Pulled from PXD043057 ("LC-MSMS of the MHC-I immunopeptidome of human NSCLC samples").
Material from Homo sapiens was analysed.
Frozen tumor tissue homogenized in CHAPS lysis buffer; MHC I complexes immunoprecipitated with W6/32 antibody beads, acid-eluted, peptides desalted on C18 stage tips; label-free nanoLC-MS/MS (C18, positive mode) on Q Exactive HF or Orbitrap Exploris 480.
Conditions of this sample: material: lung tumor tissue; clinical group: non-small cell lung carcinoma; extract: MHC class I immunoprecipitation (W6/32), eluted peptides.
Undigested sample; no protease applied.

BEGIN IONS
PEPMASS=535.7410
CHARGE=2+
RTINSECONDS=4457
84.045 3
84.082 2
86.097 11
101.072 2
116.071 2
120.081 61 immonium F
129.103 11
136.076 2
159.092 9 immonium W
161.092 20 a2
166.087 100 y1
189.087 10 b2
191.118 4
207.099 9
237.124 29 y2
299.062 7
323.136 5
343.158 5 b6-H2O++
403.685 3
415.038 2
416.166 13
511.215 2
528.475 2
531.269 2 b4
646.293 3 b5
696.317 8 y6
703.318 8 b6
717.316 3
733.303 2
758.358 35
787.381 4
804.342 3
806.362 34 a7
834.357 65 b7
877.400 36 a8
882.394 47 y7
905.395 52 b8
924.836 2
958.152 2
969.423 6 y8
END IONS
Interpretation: TSWRDGMAF (0.99)
PTMs: none | Calculated mass: 1069.4651 Da | Matched intensity: 79% | From protein: Spectrin beta chain, non-erythrocytic 1 (SPTBN1, Q01082) | Location: 200-208 | Residues whose order the peaks leave open: none